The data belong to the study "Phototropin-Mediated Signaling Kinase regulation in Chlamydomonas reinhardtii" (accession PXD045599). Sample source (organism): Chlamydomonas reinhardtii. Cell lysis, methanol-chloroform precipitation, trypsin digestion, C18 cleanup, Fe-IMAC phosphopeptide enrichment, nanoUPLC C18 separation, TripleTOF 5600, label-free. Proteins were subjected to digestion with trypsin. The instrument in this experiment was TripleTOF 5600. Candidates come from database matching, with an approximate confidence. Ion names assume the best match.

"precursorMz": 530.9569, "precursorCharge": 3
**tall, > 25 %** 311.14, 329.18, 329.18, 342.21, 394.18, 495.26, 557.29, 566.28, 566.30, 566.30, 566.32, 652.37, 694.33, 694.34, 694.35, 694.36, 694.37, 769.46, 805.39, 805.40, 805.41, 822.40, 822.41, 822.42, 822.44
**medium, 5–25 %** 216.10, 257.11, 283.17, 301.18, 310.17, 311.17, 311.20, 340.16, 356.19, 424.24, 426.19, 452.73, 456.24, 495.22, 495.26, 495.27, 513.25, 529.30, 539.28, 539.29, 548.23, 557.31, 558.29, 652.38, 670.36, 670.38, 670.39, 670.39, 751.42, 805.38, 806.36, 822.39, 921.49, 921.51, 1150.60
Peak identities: 216.10 (b2), 310.17 (y2), 311.17 (b3-H2O), 329.18 (b3), 356.19 (int VQQ), 452.73 (y8-NH3 2+), 495.26 (y4), 529.30 (a5), 539.28 (b5-H2O), 557.29 (b5), 566.30 (y5), 652.37 (b6-H2O), 670.38 (b6), 694.35 (y6), 751.42 (b7-H2O), 769.46 (b7), 805.38 (y7-NH3), 822.41 (y7), 921.49 (y8), 1150.60 (b11-NH3)
Best hit: NTILDIVQQAANYK, high
Elemental formula: C70H115N19O23 | Error: +4.7 ppm | Share of listed intensity explained: 35% | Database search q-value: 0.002 | Source protein: Ribosomal protein eL8/eL30/eS12/Gadd45 domain-containing protein (CHLRE_06g249250v5, A0A2K3DLU5) | Measured neutral mass: 1589.849 Da | Cleavage: one end was not made by the enzyme